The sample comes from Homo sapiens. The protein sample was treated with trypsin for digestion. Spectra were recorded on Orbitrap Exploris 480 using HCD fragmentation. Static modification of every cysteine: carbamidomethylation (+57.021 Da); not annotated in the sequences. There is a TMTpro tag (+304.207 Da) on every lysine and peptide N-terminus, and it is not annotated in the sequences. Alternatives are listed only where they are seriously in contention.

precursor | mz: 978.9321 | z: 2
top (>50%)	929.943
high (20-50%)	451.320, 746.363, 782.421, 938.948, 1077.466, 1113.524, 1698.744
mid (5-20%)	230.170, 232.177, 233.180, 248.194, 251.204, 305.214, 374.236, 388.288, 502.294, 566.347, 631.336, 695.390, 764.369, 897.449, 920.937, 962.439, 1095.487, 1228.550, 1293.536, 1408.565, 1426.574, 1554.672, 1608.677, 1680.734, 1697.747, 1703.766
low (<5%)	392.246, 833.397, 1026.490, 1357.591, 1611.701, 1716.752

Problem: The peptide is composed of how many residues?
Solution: 11 residues in total.

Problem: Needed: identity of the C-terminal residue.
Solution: Lysine (K)

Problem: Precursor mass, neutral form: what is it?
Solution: In daltons, 1955.850, from (m/z − 1.00728) × 2.

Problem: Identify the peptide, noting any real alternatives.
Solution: S[Phospho]QEDSEDSEDK 0.99

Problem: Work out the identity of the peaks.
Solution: {"451.320": "y1", "566.347": "y2", "695.390": "y3", "782.421": "y4", "897.449": "y5", "1026.490": "y6", "1113.524": "y7", "1228.550": "y8", "1357.591": "y9", "502.294": "b2-H3PO4", "631.336": "b3-H3PO4", "746.363": "b4-H3PO4", "833.397": "b5-H3PO4", "962.439": "b6-H3PO4", "1077.466": "b7-H3PO4", "1293.536": "b9-H3PO4", "1408.565": "b10-H3PO4", "929.943": "parent-H3PO4(2+)", "305.214": "cleaved tag"}